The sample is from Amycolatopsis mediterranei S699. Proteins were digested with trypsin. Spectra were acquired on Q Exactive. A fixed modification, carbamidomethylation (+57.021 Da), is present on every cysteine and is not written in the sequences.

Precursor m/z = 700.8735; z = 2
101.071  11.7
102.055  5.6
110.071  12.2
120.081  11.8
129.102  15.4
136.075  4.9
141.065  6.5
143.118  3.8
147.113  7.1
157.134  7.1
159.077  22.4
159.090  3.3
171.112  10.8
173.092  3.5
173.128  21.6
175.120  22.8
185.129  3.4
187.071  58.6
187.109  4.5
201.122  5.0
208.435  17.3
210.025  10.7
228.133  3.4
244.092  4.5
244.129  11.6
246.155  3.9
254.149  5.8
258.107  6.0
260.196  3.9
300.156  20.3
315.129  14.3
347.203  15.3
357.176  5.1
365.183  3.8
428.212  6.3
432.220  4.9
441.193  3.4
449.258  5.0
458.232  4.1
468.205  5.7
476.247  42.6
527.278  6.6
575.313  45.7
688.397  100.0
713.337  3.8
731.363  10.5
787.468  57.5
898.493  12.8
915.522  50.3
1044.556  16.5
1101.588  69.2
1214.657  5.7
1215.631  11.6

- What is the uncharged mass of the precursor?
  1399.732 Da, obtained as 2 × (m/z − 1.00728).

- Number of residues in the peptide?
  13 residues.

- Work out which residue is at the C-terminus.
  R (arginine).

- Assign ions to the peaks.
  175.120 = y(1), 246.155 = y(2), 347.203 = y(3), 476.247 = y(4), 575.313 = y(5), 688.397 = y(6), 787.468 = y(7), 915.522 = y(8), 1044.556 = y(9), 1101.588 = y(10), 1214.657 = y(11), 187.071 = b(2), 300.156 = b(3), 357.176 = b(4), 713.337 = b(7), 458.232 = y(4)-H2O, 898.493 = y(8)-NH3, 449.258 = y(8)-H2O^2+, 468.205 = b(5)-H2O, 159.077 = a(2), 143.118 = LG-CO internal, 171.112 = LG internal, 173.092 = TA internal, 228.133 = QV internal, 258.107 = EQ internal, 315.129 = GEQ internal, 428.212 = LGEQ internal, 101.071 = Imm-Q, 102.055 = Imm-E

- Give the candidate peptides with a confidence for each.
  GELGEQVLVETAR
Certainty: 0.99

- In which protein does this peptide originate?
  DNA recombination protein RmuC (RAM_41375, A0A9R0P5R3), residues 66 to 78.

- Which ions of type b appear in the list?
  b2, b3, b4 and b7.

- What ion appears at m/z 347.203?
  Ion: y(3). m/z: 347.203. Corresponds to the last 3 residues (TAR), charge 1+.